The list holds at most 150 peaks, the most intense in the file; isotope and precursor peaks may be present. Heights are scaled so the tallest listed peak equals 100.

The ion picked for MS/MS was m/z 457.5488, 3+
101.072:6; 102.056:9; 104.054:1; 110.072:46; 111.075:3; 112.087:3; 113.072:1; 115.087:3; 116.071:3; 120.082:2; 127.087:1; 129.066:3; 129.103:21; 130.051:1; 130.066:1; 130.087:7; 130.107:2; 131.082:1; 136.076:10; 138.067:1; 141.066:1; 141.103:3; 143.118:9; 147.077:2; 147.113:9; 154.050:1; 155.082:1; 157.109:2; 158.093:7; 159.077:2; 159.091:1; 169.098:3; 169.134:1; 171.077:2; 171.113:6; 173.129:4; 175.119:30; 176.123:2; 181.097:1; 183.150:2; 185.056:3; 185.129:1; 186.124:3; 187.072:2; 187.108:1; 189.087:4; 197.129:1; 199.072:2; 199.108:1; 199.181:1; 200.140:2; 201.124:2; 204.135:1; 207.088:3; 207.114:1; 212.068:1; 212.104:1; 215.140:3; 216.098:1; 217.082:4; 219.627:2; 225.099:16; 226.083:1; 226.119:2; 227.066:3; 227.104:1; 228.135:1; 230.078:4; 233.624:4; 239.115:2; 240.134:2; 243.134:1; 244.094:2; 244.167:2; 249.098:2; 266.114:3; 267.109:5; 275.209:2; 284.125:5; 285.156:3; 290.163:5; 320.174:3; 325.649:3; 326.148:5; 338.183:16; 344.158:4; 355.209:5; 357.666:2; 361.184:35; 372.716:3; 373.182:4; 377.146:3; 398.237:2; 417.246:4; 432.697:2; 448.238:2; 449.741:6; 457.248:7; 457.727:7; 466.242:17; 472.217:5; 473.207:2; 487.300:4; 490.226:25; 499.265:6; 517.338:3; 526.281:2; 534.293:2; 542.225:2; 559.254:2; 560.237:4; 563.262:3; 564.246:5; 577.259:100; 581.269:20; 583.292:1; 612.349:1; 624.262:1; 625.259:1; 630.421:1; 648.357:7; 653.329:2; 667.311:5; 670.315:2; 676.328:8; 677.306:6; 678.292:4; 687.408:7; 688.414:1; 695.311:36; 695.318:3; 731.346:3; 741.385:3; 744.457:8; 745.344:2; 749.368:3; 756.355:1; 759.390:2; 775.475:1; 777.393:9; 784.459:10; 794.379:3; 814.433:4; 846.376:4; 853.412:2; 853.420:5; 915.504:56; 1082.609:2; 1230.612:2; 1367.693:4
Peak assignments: 175.119 = y1 +R | 361.184 = y3 +GE | 181.097 = y3++ | 490.226 = y4 +E | 577.259 = y5 +S | 676.328 = y6 +V | 225.099 = b2 +HS | 338.183 = b3 +I | 466.242 = b4 +Q | 233.624 = b4++ | 581.269 = b5 +D | 695.311 = b6 +N | 794.379 = b7 +V | 157.109 = y1-H2O | 158.093 = y1-NH3 | 344.158 = y3-NH3 | 472.217 = y4-H2O | 560.237 = y5-NH3 | 207.088 = b2-H2O | 320.174 = b3-H2O | 563.262 = b5-H2O | 564.246 = b5-NH3 | 677.306 = b6-H2O | 678.292 = b6-NH3 | 432.697 = b8-NH3++ | 159.077 = internal-EG-CO | 169.098 = internal-VS-H2O | 173.129 = internal-SI-CO | 187.072 = internal-EG | 187.108 = internal-VS | 189.087 = internal-SE-CO | 199.072 = internal-SE-H2O | 201.124 = internal-SI | 216.098 = internal-QD-CO | 217.082 = internal-SE | 230.078 = internal-DN | 244.094 = internal-QD | 101.072 = imm Q | 102.056 = imm E | 110.072 = imm H | 112.087 = imm R-NH3 | 111.075 = imm H iso1 | 176.123 = y1 iso1
Sequence: HSIQDNVSEGER, 99%
Mods: none; Molecular formula: C54H87N19O23; Calculated monoisotopic mass: 1369.6222 Da; Error: +1.7 ppm; Intensity explained: 54%; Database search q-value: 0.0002; Protein: Protein phosphatase 2C, putative (Tb04.29M18.870, Q583I2); Taxon: Trypanosoma brucei; Measured neutral mass: 1369.625 Da; Order taken from the database: H1-S2, G10-E11

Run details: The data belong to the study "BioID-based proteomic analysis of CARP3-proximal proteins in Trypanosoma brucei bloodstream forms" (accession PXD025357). Organism(s): Trypanosoma brucei. Conditions of this sample: material: cells; time: bloodstream form. Digested with trypsin. Instrument of acquisition: Q Exactive. Where isotope peaks gave a fragment's charge, it was converted to its singly charged m/z.